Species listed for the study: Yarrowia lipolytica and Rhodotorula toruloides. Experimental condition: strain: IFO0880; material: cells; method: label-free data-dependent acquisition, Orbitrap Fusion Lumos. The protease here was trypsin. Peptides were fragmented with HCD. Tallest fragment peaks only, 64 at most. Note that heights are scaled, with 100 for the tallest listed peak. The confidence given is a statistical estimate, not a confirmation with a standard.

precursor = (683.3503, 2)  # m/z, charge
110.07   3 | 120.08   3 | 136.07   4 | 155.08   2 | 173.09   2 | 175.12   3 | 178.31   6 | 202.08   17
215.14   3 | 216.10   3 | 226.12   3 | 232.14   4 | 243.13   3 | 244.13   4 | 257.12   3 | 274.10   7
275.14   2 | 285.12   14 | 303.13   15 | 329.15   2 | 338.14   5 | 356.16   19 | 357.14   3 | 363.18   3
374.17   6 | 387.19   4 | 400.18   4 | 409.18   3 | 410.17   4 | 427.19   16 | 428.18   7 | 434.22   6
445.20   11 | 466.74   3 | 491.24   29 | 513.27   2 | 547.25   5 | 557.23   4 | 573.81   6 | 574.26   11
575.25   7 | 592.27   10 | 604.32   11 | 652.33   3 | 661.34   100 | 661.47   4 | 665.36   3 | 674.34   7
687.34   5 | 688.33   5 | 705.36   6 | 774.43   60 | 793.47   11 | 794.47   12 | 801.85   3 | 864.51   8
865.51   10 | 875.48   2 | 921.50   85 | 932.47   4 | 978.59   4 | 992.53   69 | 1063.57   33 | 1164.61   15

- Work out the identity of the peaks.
  175.12 y1 +R, 232.14 y2 +G, 363.18 y3 +M, 434.22 y4 +A, 491.24 y5 +G, 604.32 y6 +L, 661.34 y7 +G, 774.43 y8 +I, 921.50 y9 +F, 992.53 y10 +A, 1063.57 y11 +A, 1164.61 y12 +T, 202.08 b2 +SN, 303.13 b3 +T, 374.17 b4 +A, 445.20 b5 +A, 592.27 b6 +F, 705.36 b7 +I, 932.47 b10 +GLG, 573.81 y12-18^2+, 285.12 b3-18, 356.16 b4-18, 357.14 b4-17, 427.19 b5-18, 428.18 b5-17, 574.26 b6-18, 575.25 b6-17, 687.34 b7-18, 688.33 b7-17, 275.14 a3, 674.34 precursor-18^2+, 155.08 int(TA-18), 173.09 int(TA), 216.10 int(NT), 226.12 int(TAA-18), 244.13 int(TAA), 120.08 imm. F

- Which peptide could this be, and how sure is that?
  SNTAAFIGLGAMGR (prob. 99%)

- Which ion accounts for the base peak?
  The peak at m/z 661.34 is y7: the last 7 residues (GLGAMGR), charge 1+.